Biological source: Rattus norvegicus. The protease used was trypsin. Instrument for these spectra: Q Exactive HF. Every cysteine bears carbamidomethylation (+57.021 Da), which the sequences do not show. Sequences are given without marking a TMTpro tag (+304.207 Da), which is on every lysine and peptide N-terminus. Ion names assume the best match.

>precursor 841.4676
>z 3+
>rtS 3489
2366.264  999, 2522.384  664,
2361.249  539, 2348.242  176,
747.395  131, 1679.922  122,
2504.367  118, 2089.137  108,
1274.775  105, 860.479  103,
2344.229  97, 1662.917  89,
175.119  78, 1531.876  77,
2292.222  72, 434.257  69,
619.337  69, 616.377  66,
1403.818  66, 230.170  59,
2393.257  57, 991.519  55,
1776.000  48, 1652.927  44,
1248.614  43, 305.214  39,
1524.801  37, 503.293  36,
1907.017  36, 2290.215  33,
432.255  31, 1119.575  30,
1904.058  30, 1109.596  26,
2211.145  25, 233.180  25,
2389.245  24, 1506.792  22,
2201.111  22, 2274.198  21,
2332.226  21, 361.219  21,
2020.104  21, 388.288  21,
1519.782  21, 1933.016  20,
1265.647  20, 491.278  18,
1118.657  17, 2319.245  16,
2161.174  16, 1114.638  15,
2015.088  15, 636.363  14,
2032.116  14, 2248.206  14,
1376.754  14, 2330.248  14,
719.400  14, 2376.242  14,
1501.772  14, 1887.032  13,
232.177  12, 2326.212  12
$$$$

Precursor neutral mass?
Applying (m/z − 1.00728) × 3 yields 2521.381 Da.

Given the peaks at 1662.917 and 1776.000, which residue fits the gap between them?
With a residue mass of 113.084, leucine or isoleucine (L/I) matches the gap of 113.083.

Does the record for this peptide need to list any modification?
Nope.

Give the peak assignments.
y(1) 175.119 | y(3) 361.219 | y(4) 432.255 | y(5) 503.293 | y(6) 616.377 | y(9) 1274.775 | y(10) 1403.818 | y(11) 1531.876 | y(12) 1662.917 | y(13) 1776.000 | y(14) 1904.058 | y(15) 2032.116 | y(16) 2089.137 | b(1) 434.257 | b(2) 491.278 | b(3) 619.337 | b(4) 747.395 | b(5) 860.479 | b(6) 991.519 | b(7) 1119.575 | b(8) 1248.614 | b(11) 1907.017 | b(12) 2020.104 | y(14)-NH3 1887.032 | y(15)-NH3 2015.088 | b(16)-H2O 2330.248 | a(4) 719.400 | precursor 2522.384 | whole tag 305.214

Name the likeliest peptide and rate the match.
EGQQLMQEKPELAASVR - 0.99

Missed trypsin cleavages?
It has none.

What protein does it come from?
Spectrin, beta, non-erythrocytic 4 (Sptbn4, A0A0G2K677), residues 1410 to 1426 (shared; other genes: 1).